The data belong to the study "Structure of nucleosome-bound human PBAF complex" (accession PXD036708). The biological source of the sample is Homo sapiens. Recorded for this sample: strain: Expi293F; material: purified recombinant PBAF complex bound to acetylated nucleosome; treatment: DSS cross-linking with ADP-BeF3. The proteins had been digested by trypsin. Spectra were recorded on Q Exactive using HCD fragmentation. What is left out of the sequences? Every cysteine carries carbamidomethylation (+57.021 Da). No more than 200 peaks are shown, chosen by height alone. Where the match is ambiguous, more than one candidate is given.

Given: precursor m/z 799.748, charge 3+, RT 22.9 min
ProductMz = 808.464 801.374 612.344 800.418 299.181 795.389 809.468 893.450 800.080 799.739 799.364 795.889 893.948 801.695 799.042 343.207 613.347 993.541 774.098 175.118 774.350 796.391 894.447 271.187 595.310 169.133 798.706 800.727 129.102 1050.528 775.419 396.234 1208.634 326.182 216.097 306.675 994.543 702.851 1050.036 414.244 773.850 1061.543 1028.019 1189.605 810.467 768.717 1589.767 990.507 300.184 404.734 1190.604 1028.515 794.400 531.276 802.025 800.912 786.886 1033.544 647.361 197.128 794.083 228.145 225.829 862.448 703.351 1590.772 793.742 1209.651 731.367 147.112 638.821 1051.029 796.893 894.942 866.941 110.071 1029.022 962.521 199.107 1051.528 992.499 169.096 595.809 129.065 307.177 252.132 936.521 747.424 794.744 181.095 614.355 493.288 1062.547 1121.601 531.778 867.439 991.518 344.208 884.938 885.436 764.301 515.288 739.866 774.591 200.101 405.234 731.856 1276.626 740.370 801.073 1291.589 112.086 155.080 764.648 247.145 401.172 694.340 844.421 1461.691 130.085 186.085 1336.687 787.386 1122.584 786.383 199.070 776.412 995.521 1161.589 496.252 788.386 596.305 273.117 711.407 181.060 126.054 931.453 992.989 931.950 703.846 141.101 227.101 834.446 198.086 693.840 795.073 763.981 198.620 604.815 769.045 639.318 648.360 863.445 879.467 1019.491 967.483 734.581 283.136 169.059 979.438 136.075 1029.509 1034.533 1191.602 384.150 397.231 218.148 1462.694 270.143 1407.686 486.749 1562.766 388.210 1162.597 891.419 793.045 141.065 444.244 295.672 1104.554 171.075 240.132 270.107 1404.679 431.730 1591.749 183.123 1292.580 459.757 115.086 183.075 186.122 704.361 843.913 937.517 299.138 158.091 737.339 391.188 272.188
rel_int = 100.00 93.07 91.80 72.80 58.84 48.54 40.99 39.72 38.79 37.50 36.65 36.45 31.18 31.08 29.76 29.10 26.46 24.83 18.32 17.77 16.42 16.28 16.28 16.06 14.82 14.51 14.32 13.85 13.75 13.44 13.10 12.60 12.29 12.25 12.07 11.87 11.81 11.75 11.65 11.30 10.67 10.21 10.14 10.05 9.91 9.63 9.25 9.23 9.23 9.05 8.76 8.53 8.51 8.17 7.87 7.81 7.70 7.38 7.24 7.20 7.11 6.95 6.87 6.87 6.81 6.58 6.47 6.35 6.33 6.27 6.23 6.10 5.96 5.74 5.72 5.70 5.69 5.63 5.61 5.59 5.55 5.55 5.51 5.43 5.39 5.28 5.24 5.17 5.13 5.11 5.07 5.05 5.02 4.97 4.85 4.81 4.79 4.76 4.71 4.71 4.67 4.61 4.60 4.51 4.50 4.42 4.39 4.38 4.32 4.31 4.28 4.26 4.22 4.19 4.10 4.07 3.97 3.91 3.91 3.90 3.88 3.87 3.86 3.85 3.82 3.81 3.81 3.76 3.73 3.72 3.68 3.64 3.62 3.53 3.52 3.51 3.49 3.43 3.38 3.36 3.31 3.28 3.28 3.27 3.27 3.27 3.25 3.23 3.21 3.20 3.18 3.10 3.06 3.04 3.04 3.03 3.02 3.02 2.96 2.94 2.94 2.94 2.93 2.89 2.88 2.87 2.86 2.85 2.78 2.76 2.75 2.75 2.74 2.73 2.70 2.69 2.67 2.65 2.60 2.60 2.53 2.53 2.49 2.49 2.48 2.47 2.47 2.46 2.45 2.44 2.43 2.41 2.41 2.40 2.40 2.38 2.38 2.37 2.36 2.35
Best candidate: RAAPPPGQSQAQSQGQPVPTAPAR
Estimated confidence: 0.99
Modifications: none | Elemental formula: C101H165N35O33 | Calculated monoisotopic mass: 2396.2309 Da | Explained intensity: 62% | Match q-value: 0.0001 | Source protein: SWI/SNF-related matrix-associated actin-dependent regulator of chromatin subfamily D member 3 (SMARCD3, Q6STE5) | Protein's organism: Homo sapiens
Peak labels:
175.118: y1
343.207: y3
414.244: y4
515.288: y5
612.344: y6
306.675: y6^2
711.407: y7
808.464: y8
404.734: y8^2
936.521: y9
993.541: y10
1121.601: y11
1208.634: y12
604.815: y12^2
1336.687: y13
1050.036: y21^2
228.145: b2
299.181: b3
396.234: b4
198.620: b4^2
493.288: b5
247.145: b5^2
295.672: b6^2
647.361: b7
775.419: b8
388.210: b8^2
862.448: b9
431.730: b9^2
990.507: b10
1061.543: b11
531.276: b11^2
1189.605: b12
595.310: b12^2
1276.626: b13
638.821: b13^2
1404.679: b14
702.851: b14^2
731.367: b15^2
1589.767: b16
795.389: b16^2
843.913: b17^2
893.450: b18^2
992.499: b20^2
1028.019: b21^2
158.091: y1-17
326.182: y3-17
459.757: y9-18^2
866.941: y17-18^2
486.749: b10-18^2
693.840: b14-18^2
694.340: b14-17^2
786.383: b16-18^2
884.938: b18-17^2
271.187: a3
747.424: a8
1033.544: a11
793.742: p-18^3
141.101: internal-AP-28
155.080: internal-PG
169.096: internal-AP
169.133: internal-PV-28
181.095: internal-PT-18
186.085: internal-GQ
197.128: internal-PV
198.086: internal-QS-18
199.107: internal-PT
200.101: internal-QA
216.097: internal-QS
240.132: internal-AAP
252.132: internal-PPG
270.143: internal-PTA
273.117: internal-GQS
112.086: imm R-17
272.188: a3+i
300.184: b3+i
307.177: y6^2+i
344.208: y3+i
405.234: y8^2+i
531.778: b11^2+i
595.809: b12^2+i
596.305: b12^2+2i
613.347: y6+i
614.355: y6+2i
639.318: b13^2+i
648.360: b7+i
703.351: b14^2+i
794.083: p-18^3+i
795.889: b16^2+i
796.391: b16^2+2i
796.893: b16^2+3i
809.468: y8+i
810.467: y8+2i
844.421: b17^2+i
863.445: b9+i
867.439: y17-18^2+i
885.436: b18-17^2+i
893.948: b18^2+i
894.447: b18^2+2i
894.942: b18^2+3i
937.517: y9+i
991.518: b10+i
994.543: y10+i
1028.515: b21^2+i
1029.022: b21^2+2i
1050.528: y21^2+i
1051.029: y21^2+2i
1051.528: y21^2+3i
1062.547: b11+i
1190.604: b12+i
1191.602: b12+2i
1590.772: b16+i